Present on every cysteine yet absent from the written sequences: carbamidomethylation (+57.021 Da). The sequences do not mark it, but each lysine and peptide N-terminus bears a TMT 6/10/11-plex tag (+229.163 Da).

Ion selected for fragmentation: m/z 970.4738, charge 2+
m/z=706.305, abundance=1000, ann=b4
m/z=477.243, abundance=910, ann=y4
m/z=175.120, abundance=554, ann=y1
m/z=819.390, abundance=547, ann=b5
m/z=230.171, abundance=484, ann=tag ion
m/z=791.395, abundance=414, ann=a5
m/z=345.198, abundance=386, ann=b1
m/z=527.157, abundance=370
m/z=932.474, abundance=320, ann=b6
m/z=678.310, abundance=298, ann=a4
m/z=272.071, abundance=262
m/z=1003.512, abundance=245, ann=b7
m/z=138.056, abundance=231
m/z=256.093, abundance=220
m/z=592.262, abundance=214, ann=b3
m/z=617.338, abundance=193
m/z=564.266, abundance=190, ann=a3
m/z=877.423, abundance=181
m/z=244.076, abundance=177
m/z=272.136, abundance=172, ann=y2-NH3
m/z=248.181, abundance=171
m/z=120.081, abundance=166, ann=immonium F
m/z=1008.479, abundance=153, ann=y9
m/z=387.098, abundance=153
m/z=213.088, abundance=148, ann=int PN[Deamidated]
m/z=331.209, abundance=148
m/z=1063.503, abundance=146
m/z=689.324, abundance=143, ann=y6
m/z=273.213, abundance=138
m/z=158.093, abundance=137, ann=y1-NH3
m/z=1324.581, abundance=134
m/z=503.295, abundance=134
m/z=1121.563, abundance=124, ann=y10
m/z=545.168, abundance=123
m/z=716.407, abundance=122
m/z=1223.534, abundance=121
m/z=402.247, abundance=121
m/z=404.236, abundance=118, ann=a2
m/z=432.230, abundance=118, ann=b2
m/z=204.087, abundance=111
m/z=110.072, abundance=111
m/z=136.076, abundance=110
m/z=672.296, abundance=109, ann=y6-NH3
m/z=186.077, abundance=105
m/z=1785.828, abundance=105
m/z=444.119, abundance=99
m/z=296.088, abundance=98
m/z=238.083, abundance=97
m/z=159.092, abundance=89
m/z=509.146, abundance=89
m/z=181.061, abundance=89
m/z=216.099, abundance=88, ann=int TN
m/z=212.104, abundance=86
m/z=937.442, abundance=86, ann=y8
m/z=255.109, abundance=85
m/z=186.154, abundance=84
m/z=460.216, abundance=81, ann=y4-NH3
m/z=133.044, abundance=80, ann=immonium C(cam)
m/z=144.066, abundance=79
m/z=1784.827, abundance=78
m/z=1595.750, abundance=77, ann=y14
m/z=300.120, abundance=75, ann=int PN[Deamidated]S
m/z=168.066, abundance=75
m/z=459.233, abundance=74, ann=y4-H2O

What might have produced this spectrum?
DSCNIIAFTPN[Deamidated]STNR
Probability correct: 0.99

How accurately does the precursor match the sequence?
A theoretical m/z of 970.4727 puts the error at +1.1 ppm.